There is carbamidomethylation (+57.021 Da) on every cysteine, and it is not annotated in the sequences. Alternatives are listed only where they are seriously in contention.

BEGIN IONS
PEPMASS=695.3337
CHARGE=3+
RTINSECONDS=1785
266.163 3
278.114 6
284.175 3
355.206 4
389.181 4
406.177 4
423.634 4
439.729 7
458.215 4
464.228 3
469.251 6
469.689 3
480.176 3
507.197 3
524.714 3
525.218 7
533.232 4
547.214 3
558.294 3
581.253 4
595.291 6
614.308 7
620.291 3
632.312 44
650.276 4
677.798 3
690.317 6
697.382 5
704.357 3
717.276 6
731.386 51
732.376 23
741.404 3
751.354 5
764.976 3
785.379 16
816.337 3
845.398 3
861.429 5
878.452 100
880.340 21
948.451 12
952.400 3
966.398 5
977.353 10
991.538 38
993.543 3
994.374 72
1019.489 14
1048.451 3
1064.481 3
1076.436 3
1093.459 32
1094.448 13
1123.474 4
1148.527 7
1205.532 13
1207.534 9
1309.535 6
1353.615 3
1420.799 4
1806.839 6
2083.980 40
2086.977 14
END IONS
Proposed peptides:
  NYKDEDDNVIFVYNAHK | 0.99
Calculated monoisotopic mass: 2082.9647 Da
Precursor mass error: +7.0 ppm
Share of listed intensity explained: 65%
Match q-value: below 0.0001
Protein match: Uncharacterized protein (SAMN05444388_105106, A0A1M7BTM5)
Residues: 31-47
Species: Flavobacterium johnsoniae
Residues whose order the peaks leave open: N1-Y2, K3-E5, H16-K17
Fragment annotation: y7 at 878.452; b8 at 994.374; y6 at 731.386; y5 at 632.312; parent at 2083.980; y8 at 991.538; b9 at 1093.459; b7 at 880.340; b8-NH3 at 977.353; y7++ at 439.729; y4 at 469.251; b2 at 278.114; y15 at 1806.839; y7-NH3 at 861.429; y3 at 355.206; b3-NH3 at 389.181; b5 at 650.276; b9-NH3 at 1076.436; y2 at 284.175; b11 at 1353.615; y2-H2O at 266.163
Further peaks fit a co-eluting peptide: AGLEAYYYSPQK, 2+, precursor 695.34. Ions: y6 at 785.379; y7 at 948.451; y8 at 1019.489; y9 at 1148.527

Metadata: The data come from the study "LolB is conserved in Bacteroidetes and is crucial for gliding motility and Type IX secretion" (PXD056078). Organism(s): Flavobacterium johnsoniae. Digested with trypsin. Instrument: timsTOF Pro.